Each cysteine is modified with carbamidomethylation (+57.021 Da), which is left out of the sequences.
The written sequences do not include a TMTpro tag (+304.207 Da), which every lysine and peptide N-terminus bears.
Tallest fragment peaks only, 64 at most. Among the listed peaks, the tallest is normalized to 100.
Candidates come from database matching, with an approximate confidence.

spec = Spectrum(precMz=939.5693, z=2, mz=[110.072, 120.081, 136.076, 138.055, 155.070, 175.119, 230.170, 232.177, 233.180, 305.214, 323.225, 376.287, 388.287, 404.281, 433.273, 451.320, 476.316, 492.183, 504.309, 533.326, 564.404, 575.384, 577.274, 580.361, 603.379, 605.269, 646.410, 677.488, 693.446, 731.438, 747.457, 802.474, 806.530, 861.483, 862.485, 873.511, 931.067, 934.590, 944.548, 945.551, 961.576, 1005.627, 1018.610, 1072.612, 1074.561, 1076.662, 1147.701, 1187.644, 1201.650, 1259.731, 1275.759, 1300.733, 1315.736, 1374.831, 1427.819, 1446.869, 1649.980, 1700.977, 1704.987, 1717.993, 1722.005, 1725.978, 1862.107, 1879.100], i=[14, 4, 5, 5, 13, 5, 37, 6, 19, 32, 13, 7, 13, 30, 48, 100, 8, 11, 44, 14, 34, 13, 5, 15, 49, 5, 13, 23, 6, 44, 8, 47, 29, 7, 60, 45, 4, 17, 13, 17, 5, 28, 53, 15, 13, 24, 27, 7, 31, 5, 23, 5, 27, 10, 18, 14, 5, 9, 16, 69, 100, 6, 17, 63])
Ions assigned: y1 +K 451.320; y2 +L 564.404; y3 +L 677.488; y4 +E 806.530; y5 +Q 934.590; y6 +A 1005.627; y7 +A 1076.662; y8 +A 1147.701; y9 +Q 1275.759; y10 +V 1374.831; b1 +Q 433.273; b2 +A 504.309; b3 +V 603.379; b4 +Q 731.438; b5 +A 802.474; b6 +A 873.511; b7 +A 944.548; b8 +Q 1072.612; b9 +E 1201.650; b11 +LL 1427.819; a2 476.316; a3 575.384; tag ion 305.214
Proposed sequence: QAVQAAAQELLK - very high, 99%
Chemical formula: C71[13C]14H146N18[15N]4O24 | Precursor mass error: +0.5 ppm | Cleavages seen: 11 of 11 | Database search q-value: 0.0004 | From protein: Aspartyl aminopeptidase (DNPEP, A0A9F2NNV5) | Position in protein: 7-18 | Measured neutral mass: 1877.124 Da | Residues whose order the peaks leave open: none

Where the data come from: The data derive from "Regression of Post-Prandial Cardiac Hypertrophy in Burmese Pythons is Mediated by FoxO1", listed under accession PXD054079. The sample analysed here came from Python bivittatus. The digesting enzyme was trypsin. The data come from Q Exactive HF-X. Peaks come from MaxQuant's processed lists, in which most multiply charged fragments are given as 1+.